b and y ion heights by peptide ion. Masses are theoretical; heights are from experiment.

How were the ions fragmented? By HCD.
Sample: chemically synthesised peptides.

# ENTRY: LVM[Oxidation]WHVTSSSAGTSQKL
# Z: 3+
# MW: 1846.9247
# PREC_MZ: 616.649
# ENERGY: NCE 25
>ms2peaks
1066.537   13 [y11]
970.482   6 [b8]
965.490   13 [y10]
883.449   6 [b7]
878.458   5 [y9]
867.928   27 [y16^2]
818.393   100 [y15^2]
791.426   15 [y8]
782.402   5 [b6]
744.876   12 [y14^2]
704.394   24 [y7]
683.333   12 [b5]
651.836   5 [y13^2]
633.357   72 [y6]
608.295   24 [b11^2]
576.335   11 [y5]
572.776   12 [b10^2]
529.260   12 [b9^2]
475.287   14 [y4]
442.228   12 [b7^2]
391.705   6 [b6^2]
360.195   15 [b3]
352.701   4 [y7^2]
342.170   5 [b5^2]
260.197   11 [y2]
213.160   37 [b2]

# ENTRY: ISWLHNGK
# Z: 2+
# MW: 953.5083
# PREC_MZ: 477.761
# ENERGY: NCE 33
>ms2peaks
841.432   100 [y7]
754.399   56 [y6]
568.320   63 [y5]
455.236   78 [y4]
421.219   54 [y7^2]
387.203   5 [b3]
377.703   28 [y6^2]
318.177   31 [y3]
204.134   7 [y2]
201.123   36 [b2]
147.113   31 [y1]

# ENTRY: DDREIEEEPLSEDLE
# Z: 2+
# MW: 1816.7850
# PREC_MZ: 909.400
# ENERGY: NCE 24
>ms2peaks
1557.655   7 [b13]
1442.628   7 [b12]
1313.586   8 [b11]
1226.554   33 [b10]
1189.511   3 [y10]
1113.469   1 [b9]
1060.468   2 [y9]
1016.417   100 [b8]
931.425   8 [y8]
887.374   24 [b7]
835.873   18 [b14^2]
802.383   58 [y7]
779.331   24 [b13^2]
758.332   12 [b6]
721.818   3 [b12^2]
657.296   10 [b11^2]
629.289   19 [b5]
613.780   6 [b10^2]
592.246   14 [y5]
557.238   8 [b9^2]
516.205   3 [b4]
508.712   3 [b8^2]
505.214   6 [y4]
376.171   9 [y3]
261.145   17 [y2]
148.060   8 [y1]

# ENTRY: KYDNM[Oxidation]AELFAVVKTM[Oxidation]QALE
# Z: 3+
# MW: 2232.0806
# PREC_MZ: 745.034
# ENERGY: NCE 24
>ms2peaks
1199.540   15 [b10]
1128.503   13 [b9]
1105.592   14 [y10]
1043.521   31 [b18^2]
1034.555   13 [y9]
986.979   100 [b17^2]
981.435   24 [b8]
951.460   53 [b16^2]
935.487   27 [y8]
887.431   27 [b15^2]
836.418   23 [y7]
813.913   12 [b14^2]
699.342   11 [b12^2]
649.808   35 [b11^2]
600.274   52 [b10^2]
564.755   26 [b9^2]
261.145   57 [y2]
148.060   75 [y1]

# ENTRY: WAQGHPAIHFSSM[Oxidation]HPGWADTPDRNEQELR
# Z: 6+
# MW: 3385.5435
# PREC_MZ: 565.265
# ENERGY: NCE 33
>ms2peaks
960.951   4 [y16^2]
936.437   6 [y24^3]
892.422   43 [y15^2]
880.407   4 [y22^3]
861.437   4 [b8]
843.895   44 [y14^2]
815.384   32 [y13^2]
797.026   7 [y20^3]
788.390   6 [y6]
748.003   6 [y19^3]
722.345   41 [y12^2]
686.826   53 [y11^2]
660.318   5 [b12^2]
629.313   100 [y10^2]
616.802   3 [b11^2]
595.283   64 [y15^3]
578.789   76 [y9^2]
573.286   4 [b10^2]
562.933   5 [y14^3]
545.304   9 [y4]
535.246   16 [b14^3]
530.263   10 [y8^2]
499.751   6 [b9^2]
472.749   26 [y7^2]
417.246   6 [y3]
386.195   17 [y9^3]
374.680   3 [b7^2]
288.203   51 [y2]
258.124   8 [b2]
175.119   28 [y1]

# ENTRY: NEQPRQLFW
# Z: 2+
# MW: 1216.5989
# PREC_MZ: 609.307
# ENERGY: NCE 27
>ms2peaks
1103.563   1 [y8]
1013.516   68 [b8]
974.521   32 [y7]
866.448   50 [b7]
846.462   100 [y6]
753.364   13 [b6]
749.409   4 [y5]
625.305   2 [b5]
552.285   1 [y8^2]
507.262   5 [b8^2]
487.764   2 [y7^2]
465.250   1 [y3]
433.728   14 [b7^2]
423.735   1 [y6^2]
377.186   8 [b6^2]
372.151   22 [b3]
352.166   33 [y2]
313.156   1 [b5^2]
244.093   25 [b2]
205.097   53 [y1]

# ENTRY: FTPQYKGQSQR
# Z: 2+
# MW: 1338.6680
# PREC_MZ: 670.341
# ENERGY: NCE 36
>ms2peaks
1091.559   65 [y9]
994.506   28 [y8]
866.448   100 [y7]
703.385   54 [y6]
596.807   11 [y10^2]
575.290   67 [y5]
546.283   94 [y9^2]
518.268   6 [y4]
497.757   8 [y8^2]
433.728   4 [y7^2]
390.210   5 [y3]
352.196   2 [y6^2]
303.178   2 [y2]
249.123   10 [b2]
175.119   14 [y1]

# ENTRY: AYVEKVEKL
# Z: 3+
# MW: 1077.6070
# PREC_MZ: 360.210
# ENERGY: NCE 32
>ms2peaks
844.514   12 [y7]
745.445   79 [y6]
616.403   90 [y5]
504.292   3 [y8^2]
488.308   60 [y4]
422.761   23 [y7^2]
389.239   56 [y3]
373.226   11 [y6^2]
334.176   3 [b3]
308.705   17 [y5^2]
260.197   100 [y2]
235.108   29 [b2]
132.102   41 [y1]

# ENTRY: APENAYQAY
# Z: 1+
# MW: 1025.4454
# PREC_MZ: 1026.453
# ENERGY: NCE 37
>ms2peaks
774.342   2 [b7]
729.320   3 [y6]
646.283   5 [b6]
483.220   37 [b5]
412.183   100 [b4]
381.177   1 [y3]
298.140   20 [b3]
253.118   4 [y2]
182.081   10 [y1]
169.097   24 [b2]

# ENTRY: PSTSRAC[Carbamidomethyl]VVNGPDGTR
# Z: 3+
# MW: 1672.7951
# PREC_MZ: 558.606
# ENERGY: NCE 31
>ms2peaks
1072.520   4 [b10]
958.477   16 [b9]
859.409   36 [b8]
815.401   12 [y8]
788.878   100 [y15^2]
745.362   50 [y14^2]
716.332   60 [y7]
694.839   4 [y13^2]
602.289   57 [y6]
565.275   4 [b11^2]
545.268   21 [y5]
536.764   13 [b10^2]
479.742   17 [b9^2]
448.215   11 [y4]
430.208   57 [b8^2]
380.674   42 [b7^2]
333.188   34 [y3]
301.648   5 [y6^2]
286.140   2 [b3]
273.138   17 [y5^2]
185.092   18 [b2]
175.119   10 [y1]

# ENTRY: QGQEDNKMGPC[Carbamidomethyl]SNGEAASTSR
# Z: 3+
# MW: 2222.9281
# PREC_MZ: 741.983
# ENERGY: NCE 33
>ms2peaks
1293.549   19 [y13]
1236.527   14 [y12]
1139.475   13 [y11]
1048.442   32 [y20^2]
979.444   69 [y10]
955.902   14 [y18^2]
892.412   61 [y9]
891.381   16 [y17^2]
833.867   23 [y16^2]
778.369   79 [y8]
776.846   17 [y15^2]
721.348   25 [y7]
647.278   19 [y13^2]
618.767   28 [y12^2]
592.305   100 [y6]
521.268   58 [y5]
450.231   42 [y4]
363.199   13 [y3]
186.087   22 [b2]

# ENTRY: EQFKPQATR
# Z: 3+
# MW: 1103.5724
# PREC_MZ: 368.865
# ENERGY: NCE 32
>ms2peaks
700.410   3 [y6]
572.315   100 [y5]
475.262   19 [y4]
424.243   2 [y7^2]
350.709   13 [y6^2]
347.204   22 [y3]
286.661   26 [y5^2]
276.167   12 [y2]
175.119   25 [y1]